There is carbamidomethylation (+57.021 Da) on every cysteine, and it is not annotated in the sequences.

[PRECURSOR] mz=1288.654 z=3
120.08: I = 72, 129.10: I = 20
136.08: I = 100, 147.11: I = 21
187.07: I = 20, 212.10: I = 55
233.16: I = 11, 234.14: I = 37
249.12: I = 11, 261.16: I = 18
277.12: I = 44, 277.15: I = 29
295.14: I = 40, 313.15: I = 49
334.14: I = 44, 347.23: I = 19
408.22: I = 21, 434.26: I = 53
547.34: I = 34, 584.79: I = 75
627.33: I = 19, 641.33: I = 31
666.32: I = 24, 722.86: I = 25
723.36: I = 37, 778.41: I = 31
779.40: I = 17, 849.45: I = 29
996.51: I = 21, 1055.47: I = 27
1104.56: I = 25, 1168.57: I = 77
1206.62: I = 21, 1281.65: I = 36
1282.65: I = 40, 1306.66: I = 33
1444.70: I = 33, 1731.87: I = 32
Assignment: LPTLSHEAFGDIYLFEGELPNTLTTSNNNQLSLSK
Chance of being right: 90%
Chemical formula: C172H267N43O58
Fragment matches: {"120.08": "immonium F", "129.10": "y1-H2O+", "136.08": "immonium Y", "147.11": "y1+", "187.07": "int EG", "212.10": "int PN", "233.16": "int LF-CO", "234.14": "y2+", "249.12": "int FE-CO", "261.16": "int LF", "277.12": "int FE", "277.15": "int IY", "295.14": "int PNT-H2O", "313.15": "int PNT", "334.14": "int FEG", "347.23": "y3+", "434.26": "y4+", "547.34": "y5+", "584.79": "b11++", "641.33": "b12++", "722.86": "b13++", "723.36": "b13++ 13C", "778.41": "b7+", "779.40": "b14++", "849.45": "b8+", "996.51": "b9+", "1104.56": "y10+", "1168.57": "b11+", "1281.65": "b12+", "1282.65": "p-H2O+++", "1306.66": "y12+", "1444.70": "b13+", "1731.87": "y16+"}

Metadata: The protein sample was treated with trypsin for digestion. Which instrument? Q Exactive.